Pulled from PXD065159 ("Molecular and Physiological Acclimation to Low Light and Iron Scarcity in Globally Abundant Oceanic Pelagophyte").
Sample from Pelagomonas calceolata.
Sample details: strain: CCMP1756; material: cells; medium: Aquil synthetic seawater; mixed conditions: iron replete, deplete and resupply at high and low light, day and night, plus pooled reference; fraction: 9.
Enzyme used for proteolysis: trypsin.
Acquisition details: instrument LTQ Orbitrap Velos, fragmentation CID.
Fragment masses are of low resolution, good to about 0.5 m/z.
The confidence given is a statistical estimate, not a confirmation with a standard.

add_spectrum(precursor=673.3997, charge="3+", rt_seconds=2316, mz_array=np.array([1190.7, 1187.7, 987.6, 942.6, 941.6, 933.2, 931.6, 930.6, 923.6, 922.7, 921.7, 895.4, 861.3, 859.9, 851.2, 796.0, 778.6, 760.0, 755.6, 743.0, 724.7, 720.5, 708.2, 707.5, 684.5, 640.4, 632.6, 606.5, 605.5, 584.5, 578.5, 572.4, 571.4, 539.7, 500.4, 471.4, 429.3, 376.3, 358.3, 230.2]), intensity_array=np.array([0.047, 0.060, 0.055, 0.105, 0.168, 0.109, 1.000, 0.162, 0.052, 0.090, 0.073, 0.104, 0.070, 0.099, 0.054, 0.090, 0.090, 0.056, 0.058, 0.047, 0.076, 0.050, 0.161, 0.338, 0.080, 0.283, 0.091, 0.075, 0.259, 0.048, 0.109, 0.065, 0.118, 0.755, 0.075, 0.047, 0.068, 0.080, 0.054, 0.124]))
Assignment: (tmt)-AQAAIAADK(tmt)DAASK(tmt)
Certainty: 0.99
Modifications: a TMT 6/10/11-plex tag on the N-terminus, a TMT 6/10/11-plex tag on K9 and a TMT 6/10/11-plex tag on K14
Formula: C79[13C]12H155N20[15N]3O27
Bond coverage: 12 of 13
Observed mass: 2017.177 Da
Interpreted peaks: 358.3 is y1-H2O, 376.3 is y1, 429.3 is b2, 471.4 is b8++, 500.4 is b3, 539.7 is y6++, 571.4 is b4, 605.5 is y4, 606.5 is y4 isotope, 632.6 is y8++, 684.5 is b5, 707.5 is b10++, 720.5 is y5, 724.7 is y10++, 743.0 is b11++, 755.6 is b6, 760.0 is y11++, 778.6 is b12++, 859.9 is y13++, 941.6 is b8, 942.6 is b8 isotope